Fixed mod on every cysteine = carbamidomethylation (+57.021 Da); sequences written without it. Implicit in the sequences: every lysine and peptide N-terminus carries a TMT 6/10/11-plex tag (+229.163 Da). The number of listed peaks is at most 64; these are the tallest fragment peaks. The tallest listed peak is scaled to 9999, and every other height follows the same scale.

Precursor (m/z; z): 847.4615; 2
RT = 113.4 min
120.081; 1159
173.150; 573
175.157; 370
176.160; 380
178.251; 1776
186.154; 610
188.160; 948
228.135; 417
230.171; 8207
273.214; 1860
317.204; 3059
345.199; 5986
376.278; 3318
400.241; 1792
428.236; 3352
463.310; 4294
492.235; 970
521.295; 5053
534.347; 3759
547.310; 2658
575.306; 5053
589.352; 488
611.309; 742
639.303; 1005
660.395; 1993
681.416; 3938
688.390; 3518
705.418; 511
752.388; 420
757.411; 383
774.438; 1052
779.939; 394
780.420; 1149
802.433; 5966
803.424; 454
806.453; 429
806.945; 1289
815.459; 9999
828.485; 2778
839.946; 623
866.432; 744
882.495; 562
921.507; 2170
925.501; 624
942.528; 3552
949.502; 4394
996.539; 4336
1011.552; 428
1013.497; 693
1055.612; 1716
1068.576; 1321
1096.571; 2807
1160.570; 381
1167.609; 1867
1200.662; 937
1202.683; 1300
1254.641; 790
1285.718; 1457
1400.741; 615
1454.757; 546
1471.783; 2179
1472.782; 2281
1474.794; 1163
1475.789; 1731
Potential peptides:
#1 DM(+15.99)FLNFFASK (prob. 0.99)
Calculated mass: 1692.8951 Da
Protein match: Alanine--tRNA ligase (alaS, Q24UT2)
Protein positions: 9-18
Fragment ions:
F immonium: 120.08
intact tag: 230.17
a1: 317.20
b1: 345.20
y1: 376.28
b2-CH4SO: 428.24
y2: 463.31
b2: 492.24
y3: 534.35
b3-CH4SO: 575.31
a3: 611.31
b3: 639.30
y4: 681.42
b4-CH4SO: 688.39
b4: 752.39
b5-CH4SO: 802.43
prec-CH4SO²⁺: 815.46
y5: 828.49
b5: 866.43
y6-NH3: 925.50
y6: 942.53
b6-CH4SO: 949.50
b6: 1013.50
y7: 1055.61
b7-CH4SO: 1096.57
b7: 1160.57
b8-CH4SO: 1167.61
y8: 1202.68
b9-CH4SO: 1254.64
y9-CH4SO: 1285.72

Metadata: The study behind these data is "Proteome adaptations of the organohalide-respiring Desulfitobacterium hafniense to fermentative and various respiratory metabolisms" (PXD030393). The sample was obtained from Desulfitobacterium hafniense DCB-2. Sample conditions: strain: DCB-2; material: cells; extract: OFF-Gel peptide fraction; fraction: 05. Protease for the digest: trypsin. Spectra from Orbitrap Fusion Lumos, fragmentation method HCD.